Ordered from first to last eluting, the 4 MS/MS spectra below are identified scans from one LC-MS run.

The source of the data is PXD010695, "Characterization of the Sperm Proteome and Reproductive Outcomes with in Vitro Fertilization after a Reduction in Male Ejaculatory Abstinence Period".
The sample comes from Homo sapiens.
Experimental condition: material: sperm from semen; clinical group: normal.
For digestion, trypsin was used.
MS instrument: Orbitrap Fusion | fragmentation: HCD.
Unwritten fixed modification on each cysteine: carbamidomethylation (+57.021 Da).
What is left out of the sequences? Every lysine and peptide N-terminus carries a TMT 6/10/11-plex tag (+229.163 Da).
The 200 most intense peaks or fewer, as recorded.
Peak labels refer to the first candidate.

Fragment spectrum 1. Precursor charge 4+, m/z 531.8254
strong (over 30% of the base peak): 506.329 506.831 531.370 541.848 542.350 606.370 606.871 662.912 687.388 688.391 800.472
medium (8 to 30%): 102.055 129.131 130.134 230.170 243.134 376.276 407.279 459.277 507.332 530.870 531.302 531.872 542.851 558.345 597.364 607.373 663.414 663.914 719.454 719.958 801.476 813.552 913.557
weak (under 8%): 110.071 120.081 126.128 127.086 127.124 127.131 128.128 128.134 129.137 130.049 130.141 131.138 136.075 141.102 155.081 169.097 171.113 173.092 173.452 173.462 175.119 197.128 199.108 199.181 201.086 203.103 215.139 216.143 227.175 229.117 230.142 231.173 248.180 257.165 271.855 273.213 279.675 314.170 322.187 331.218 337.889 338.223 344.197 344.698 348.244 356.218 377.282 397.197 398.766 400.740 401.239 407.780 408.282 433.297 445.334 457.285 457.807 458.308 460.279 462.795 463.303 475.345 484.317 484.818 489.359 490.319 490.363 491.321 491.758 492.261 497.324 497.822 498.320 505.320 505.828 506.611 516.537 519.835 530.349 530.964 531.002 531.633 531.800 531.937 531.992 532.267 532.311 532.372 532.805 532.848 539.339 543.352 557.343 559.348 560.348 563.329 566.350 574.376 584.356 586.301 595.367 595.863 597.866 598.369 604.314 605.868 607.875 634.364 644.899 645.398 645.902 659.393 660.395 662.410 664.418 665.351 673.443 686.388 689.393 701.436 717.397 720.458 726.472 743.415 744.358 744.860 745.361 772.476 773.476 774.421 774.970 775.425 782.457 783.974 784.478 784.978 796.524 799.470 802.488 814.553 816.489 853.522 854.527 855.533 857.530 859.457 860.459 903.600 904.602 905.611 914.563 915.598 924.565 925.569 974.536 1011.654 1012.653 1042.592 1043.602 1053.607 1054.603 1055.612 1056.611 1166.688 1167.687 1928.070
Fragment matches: 687.388 = b4+ | 606.370 = y9++ | 506.329 = y7++ | 800.472 = b5+ | 541.848 = y8++ | 606.871 = y9++ isotope | 506.831 = y7++ isotope | 662.912 = y10++ | 542.350 = y8++ isotope | 688.391 = b4+ isotope | 558.345 = b3+ | 459.277 = b2+ | 801.476 = b5+ isotope | 663.414 = y10++ isotope | 607.373 = y9++ 2nd isotope | 719.454 = y11++ | 407.279 = y5++ | 507.332 = y7++ 2nd isotope | 663.914 = y10++ 2nd isotope | 230.170 = tag ion | 102.055 = imm E | 542.851 = y8++ 2nd isotope | 130.134 = reporter | 597.364 = y9-H2O++ | 913.557 = b6+ | 243.134 = internal-EL | 813.552 = y5+ | 719.958 = y11++ isotope | 129.131 = reporter | 559.348 = b3+ isotope | 597.866 = y9-H2O++ isotope | 407.780 = y5++ isotope | 130.141 = reporter | 127.131 = reporter | 129.137 = reporter | 1011.654 = y7+ | 659.393 = a4+ | 689.393 = b4+ 2nd isotope | 131.138 = reporter | 128.128 = reporter | 720.458 = y11++ 2nd isotope | 215.139 = internal-EL-CO | 460.279 = b2+ isotope | 337.889 = y7+++ | 126.128 = reporter | 175.119 = y1+ | 772.476 = a5+ | 796.524 = y5-NH3+ | 171.113 = internal-PT-CO | 128.134 = reporter | 814.553 = y5+ isotope | 199.181 = internal-LL-CO | 783.974 = y12++ | 398.766 = y5-NH3++ | 457.807 = y6++ | 914.563 = b6+ isotope | 227.175 = internal-LL | 127.124 = reporter | 199.108 = internal-PT | 331.218 = b1+ | 497.822 = y7-H2O++ isotope | 607.875 = y9++ 3rd isotope | 497.324 = y7-H2O++ | 598.369 = y9-H2O++ 2nd isotope | 1042.592 = b7+ | 784.478 = y12++ isotope | 1012.653 = y7+ isotope | 458.308 = y6++ isotope | 356.218 = internal-ELL | 774.970 = y12-H2O++ | 784.978 = y12++ 2nd isotope | 1043.602 = b7+ isotope | 543.352 = y8++ 3rd isotope | 660.395 = a4+ isotope | 664.418 = y10++ 3rd isotope | 314.170 = internal-LEA | 173.092 = internal-EA-CO | 169.097 = internal-AP | 782.457 = b5-H2O+ | 408.282 = y5++ 2nd isotope | 773.476 = a5+ isotope | 338.223 = y7+++ isotope | 229.117 = internal-VE | 498.320 = y7-H2O++ 2nd isotope | 560.348 = b3+ 2nd isotope | 216.143 = internal-EL-CO isotope | 201.086 = internal-EA | 141.102 = internal-AP-CO | 231.173 = tag ion isotope | 271.855 = y5+++
Likeliest peptide: TQVELLEAPTPALKR
Confidence: high, 99%
Next best: -
Modifications: only the fixed ones | Calculated monoisotopic mass: 2123.2720 Da | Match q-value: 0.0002

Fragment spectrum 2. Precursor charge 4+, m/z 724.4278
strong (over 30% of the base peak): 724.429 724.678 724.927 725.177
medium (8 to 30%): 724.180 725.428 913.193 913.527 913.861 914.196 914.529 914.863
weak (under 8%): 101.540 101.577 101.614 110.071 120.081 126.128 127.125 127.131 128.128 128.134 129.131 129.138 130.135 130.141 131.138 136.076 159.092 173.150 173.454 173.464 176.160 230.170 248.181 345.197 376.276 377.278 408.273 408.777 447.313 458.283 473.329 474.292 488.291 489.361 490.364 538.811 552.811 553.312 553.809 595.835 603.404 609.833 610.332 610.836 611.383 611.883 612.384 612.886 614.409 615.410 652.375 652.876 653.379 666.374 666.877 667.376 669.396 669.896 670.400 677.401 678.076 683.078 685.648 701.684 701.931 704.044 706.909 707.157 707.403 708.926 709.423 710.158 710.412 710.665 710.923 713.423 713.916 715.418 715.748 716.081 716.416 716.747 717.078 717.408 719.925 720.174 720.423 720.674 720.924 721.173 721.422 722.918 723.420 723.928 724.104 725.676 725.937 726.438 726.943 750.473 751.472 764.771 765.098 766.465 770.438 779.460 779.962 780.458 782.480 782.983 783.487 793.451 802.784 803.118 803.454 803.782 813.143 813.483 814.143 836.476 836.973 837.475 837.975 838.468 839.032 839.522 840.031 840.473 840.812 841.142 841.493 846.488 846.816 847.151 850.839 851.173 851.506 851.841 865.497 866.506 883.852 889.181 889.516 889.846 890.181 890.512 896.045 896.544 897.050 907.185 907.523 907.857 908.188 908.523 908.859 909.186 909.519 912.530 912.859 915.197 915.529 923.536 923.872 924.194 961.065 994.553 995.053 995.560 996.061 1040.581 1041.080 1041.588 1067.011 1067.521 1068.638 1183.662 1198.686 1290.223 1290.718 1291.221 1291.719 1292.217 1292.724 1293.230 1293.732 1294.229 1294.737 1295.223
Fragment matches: 724.429 = precursor++++ | 724.678 = precursor++++ isotope | 724.927 = precursor++++ 2nd isotope | 725.177 = precursor++++ 3rd isotope | 127.131 = reporter | 611.883 = y6++ | 720.174 = precursor-NH3++++ | 720.423 = precursor-NH3++++ isotope | 127.125 = reporter | 129.138 = reporter | 720.674 = precursor-NH3++++ 2nd isotope | 715.748 = b12+++ | 128.134 = reporter | 716.081 = b12+++ isotope | 230.170 = tag ion | 836.973 = b10++ | 128.128 = reporter | 750.473 = y4+ | 612.384 = y6++ isotope | 126.128 = reporter | 837.475 = b10++ isotope | 609.833 = b6++ | 129.131 = reporter | 720.924 = precursor-NH3++++ 3rd isotope | 666.374 = b7++ | 376.276 = y1+ | 716.416 = b12+++ 2nd isotope | 130.141 = reporter | 131.138 = reporter | 850.839 = y15+++ | 719.925 = precursor-H2O++++ | 782.480 = y9++ | 130.135 = reporter | 851.173 = y15+++ isotope | 552.811 = b5++ | 782.983 = y9++ isotope | 666.877 = b7++ isotope | 837.975 = b10++ 2nd isotope | 345.197 = b1+ | 610.332 = b6++ isotope | 802.784 = b14+++ | 716.747 = b12+++ 3rd isotope | 896.045 = y11++ | 803.118 = b14+++ isotope | 779.460 = b9++ | 489.361 = y2+ | 612.886 = y6++ 2nd isotope | 603.404 = y3+ | 751.472 = y4+ isotope | 669.396 = y7++ | 851.506 = y15+++ 2nd isotope | 553.312 = b5++ isotope | 865.497 = y5+ | 779.962 = b9++ isotope | 803.454 = b14+++ 2nd isotope | 667.376 = b7++ 2nd isotope | 408.273 = b3++ | 896.544 = y11++ isotope | 669.896 = y7++ isotope | 840.812 = b15+++ isotope | 783.487 = y9++ 2nd isotope | 813.483 = y14+++ isotope | 840.473 = b15+++ | 677.401 = b11+++ | 765.098 = b13+++ isotope | 610.836 = b6++ 2nd isotope | 764.771 = b13+++ | 488.291 = b4++ | 851.841 = y15+++ 3rd isotope | 1040.581 = y13++ | 841.142 = b15+++ 2nd isotope | 377.278 = y1+ isotope | 120.081 = imm F | 897.050 = y11++ 2nd isotope | 813.143 = y14+++ | 713.916 = b8-H2O++ | 803.782 = b14+++ 3rd isotope | 553.809 = b5++ 2nd isotope | 458.283 = b2+ | 866.506 = y5+ isotope | 1041.080 = y13++ isotope | 780.458 = b9++ 2nd isotope | 490.364 = y2+ isotope | 1041.588 = y13++ 2nd isotope | 670.400 = y7++ 2nd isotope | 408.777 = b3++ isotope
Likeliest peptide: DLKCENLLLDKDFNIK
Confidence: high, 99%
Next best: -
Modifications: only the fixed ones | Calculated monoisotopic mass: 2893.6758 Da | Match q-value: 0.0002

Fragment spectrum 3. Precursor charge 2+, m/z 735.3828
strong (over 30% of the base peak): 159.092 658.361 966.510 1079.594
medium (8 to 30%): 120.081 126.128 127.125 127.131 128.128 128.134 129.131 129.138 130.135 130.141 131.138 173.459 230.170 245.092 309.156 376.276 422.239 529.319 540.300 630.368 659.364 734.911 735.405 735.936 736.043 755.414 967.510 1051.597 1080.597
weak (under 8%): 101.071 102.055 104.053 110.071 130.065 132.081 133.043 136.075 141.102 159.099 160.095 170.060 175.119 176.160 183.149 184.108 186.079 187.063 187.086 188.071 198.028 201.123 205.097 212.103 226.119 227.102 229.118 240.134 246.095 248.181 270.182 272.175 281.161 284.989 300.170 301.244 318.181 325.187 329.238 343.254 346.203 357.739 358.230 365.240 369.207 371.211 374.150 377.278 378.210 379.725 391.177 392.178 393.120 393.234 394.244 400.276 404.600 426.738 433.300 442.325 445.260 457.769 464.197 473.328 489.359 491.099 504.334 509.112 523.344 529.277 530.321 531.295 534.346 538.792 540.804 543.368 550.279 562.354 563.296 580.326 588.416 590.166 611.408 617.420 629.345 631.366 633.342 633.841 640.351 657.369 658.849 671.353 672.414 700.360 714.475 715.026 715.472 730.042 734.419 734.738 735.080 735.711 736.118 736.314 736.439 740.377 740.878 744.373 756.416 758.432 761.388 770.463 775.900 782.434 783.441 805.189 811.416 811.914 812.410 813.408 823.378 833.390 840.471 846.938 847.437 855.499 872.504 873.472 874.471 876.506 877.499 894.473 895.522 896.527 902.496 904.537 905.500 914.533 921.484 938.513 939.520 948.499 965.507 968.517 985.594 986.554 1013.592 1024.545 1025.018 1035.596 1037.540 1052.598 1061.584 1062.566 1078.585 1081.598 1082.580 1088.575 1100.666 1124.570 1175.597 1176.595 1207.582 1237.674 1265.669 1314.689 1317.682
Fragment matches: 658.361 = b4+ | 159.092 = imm W | 966.510 = b7+ | 1079.594 = b8+ | 967.510 = b7+ isotope | 659.364 = b4+ isotope | 1080.597 = b8+ isotope | 309.156 = internal-PPN | 529.319 = b3+ | 230.170 = tag ion | 1051.597 = a8+ | 755.414 = b5+ | 127.131 = reporter | 129.131 = reporter | 130.141 = reporter | 130.135 = reporter | 630.368 = a4+ | 128.128 = reporter | 131.138 = reporter | 127.125 = reporter | 128.134 = reporter | 126.128 = reporter | 422.239 = internal-PPNL | 129.138 = reporter | 329.238 = b1+ | 391.177 = y2+ | 938.513 = a7+ | 640.351 = b4-H2O+ | 160.095 = imm W isotope | 1052.598 = a8+ isotope | 212.103 = internal-PN | 812.410 = y6+ | 400.276 = b2+ | 530.321 = b3+ isotope | 756.416 = b5+ isotope | 939.520 = a7+ isotope | 205.097 = y1+ | 301.244 = a1+ | 272.175 = internal-LW-CO | 1061.584 = b8-H2O+ | 325.187 = internal-PNL | 227.102 = internal-EP | 1081.598 = b8+ 2nd isotope | 1237.674 = a9+ | 300.170 = internal-LW | 948.499 = b7-H2O+ | 184.108 = internal-PN-CO | 187.086 = y1-H2O+ | 1062.566 = b8-NH3+ | 392.178 = y2+ isotope | 631.366 = a4+ isotope | 813.408 = y6+ isotope | 968.517 = b7+ 2nd isotope | 102.055 = imm E | 1265.669 = b9+
Likeliest peptide: VAEEPPNLWW
Confidence: high, 99%
Next best: -
Modifications: only the fixed ones | Calculated monoisotopic mass: 1468.7554 Da | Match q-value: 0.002

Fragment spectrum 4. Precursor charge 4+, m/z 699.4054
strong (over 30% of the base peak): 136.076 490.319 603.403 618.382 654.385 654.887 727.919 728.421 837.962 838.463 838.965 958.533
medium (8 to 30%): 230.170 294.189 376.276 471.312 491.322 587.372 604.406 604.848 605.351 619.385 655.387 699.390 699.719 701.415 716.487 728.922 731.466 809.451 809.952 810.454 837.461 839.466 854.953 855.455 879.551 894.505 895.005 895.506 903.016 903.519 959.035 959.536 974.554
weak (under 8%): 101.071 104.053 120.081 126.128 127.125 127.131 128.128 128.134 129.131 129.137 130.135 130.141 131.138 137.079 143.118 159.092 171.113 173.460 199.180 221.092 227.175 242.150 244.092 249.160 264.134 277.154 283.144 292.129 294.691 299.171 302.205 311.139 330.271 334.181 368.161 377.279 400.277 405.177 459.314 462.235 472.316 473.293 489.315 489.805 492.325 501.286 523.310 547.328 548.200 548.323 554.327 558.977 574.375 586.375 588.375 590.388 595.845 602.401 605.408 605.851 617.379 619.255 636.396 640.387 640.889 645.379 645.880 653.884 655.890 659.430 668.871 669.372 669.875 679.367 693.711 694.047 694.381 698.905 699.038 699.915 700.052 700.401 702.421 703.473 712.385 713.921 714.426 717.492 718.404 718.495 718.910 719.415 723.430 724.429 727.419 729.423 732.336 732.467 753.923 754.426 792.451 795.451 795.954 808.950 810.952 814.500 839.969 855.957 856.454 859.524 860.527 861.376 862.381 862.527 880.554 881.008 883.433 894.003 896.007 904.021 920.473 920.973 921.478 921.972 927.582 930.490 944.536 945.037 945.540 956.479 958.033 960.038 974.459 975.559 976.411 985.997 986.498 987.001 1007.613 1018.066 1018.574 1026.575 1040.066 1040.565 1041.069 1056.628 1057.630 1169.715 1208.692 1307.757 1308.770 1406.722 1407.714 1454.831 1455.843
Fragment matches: 837.962 = b10++ | 838.463 = b10++ isotope | 603.403 = y3+ | 727.919 = b8++ | 490.319 = y2+ | 654.385 = b7++ | 838.965 = b10++ 2nd isotope | 136.076 = imm Y | 728.421 = b8++ isotope | 958.533 = b12++ | 654.887 = b7++ isotope | 809.451 = b9++ | 894.505 = b11++ | 376.276 = y1+ | 959.035 = b12++ isotope | 716.487 = y4+ | 895.005 = b11++ isotope | 604.406 = y3+ isotope | 728.922 = b8++ 2nd isotope | 809.952 = b9++ isotope | 604.848 = b6++ | 959.536 = b12++ 2nd isotope | 879.551 = y5+ | 839.466 = b10++ 3rd isotope | 491.322 = y2+ isotope | 230.170 = tag ion | 895.506 = b11++ 2nd isotope | 655.387 = b7++ 2nd isotope | 605.351 = b6++ isotope | 810.454 = b9++ 2nd isotope | 120.081 = imm F | 717.492 = y4+ isotope | 130.141 = reporter | 960.038 = b12++ 3rd isotope | 101.071 = imm Q | 129.131 = reporter | 586.375 = y3-NH3+ | 880.554 = y5+ isotope | 242.150 = internal-LQ | 1040.565 = b13++ isotope | 473.293 = y2-NH3+ | 249.160 = internal-YI-CO | 128.128 = reporter | 129.137 = reporter | 130.135 = reporter | 131.138 = reporter | 126.128 = reporter | 718.910 = b8-H2O++ | 896.007 = b11++ 3rd isotope | 1307.757 = b7+ | 128.134 = reporter | 554.327 = b5++ | 171.113 = internal-GL | 729.423 = b8++ 3rd isotope | 127.131 = reporter | 1040.066 = b13++ | 377.279 = y1+ isotope | 299.171 = internal-GLQ | 143.118 = internal-GL-CO | 605.851 = b6++ 2nd isotope | 137.079 = imm Y isotope | 605.408 = y3+ 2nd isotope | 645.379 = b7-H2O++ | 1308.770 = b7+ isotope | 1007.613 = y6+ | 645.880 = b7-H2O++ isotope | 264.134 = internal-QY-CO | 462.235 = internal-YGLQ | 595.845 = b6-H2O++ | 368.161 = internal-FYG | 292.129 = internal-QY | 810.952 = b9++ 3rd isotope | 127.125 = reporter | 1041.069 = b13++ 2nd isotope | 1208.692 = b6+ | 1454.831 = b8+ | 1455.843 = b8+ isotope | 719.415 = b8-H2O++ isotope | 277.154 = internal-YI | 199.180 = internal-IL-CO | 655.890 = b7++ 3rd isotope | 283.144 = internal-FY-CO | 489.805 = b4++ | 221.092 = internal-YG | 311.139 = internal-FY | 492.325 = y2+ 2nd isotope | 862.527 = y5-NH3+ | 302.205 = y3++ | 718.495 = y4+ 2nd isotope | 227.175 = internal-IL
Likeliest peptide: VKYEETVFYGLQYILNK
Confidence: high, 99%
Next best: -
Modifications: only the fixed ones | Calculated monoisotopic mass: 2793.5925 Da | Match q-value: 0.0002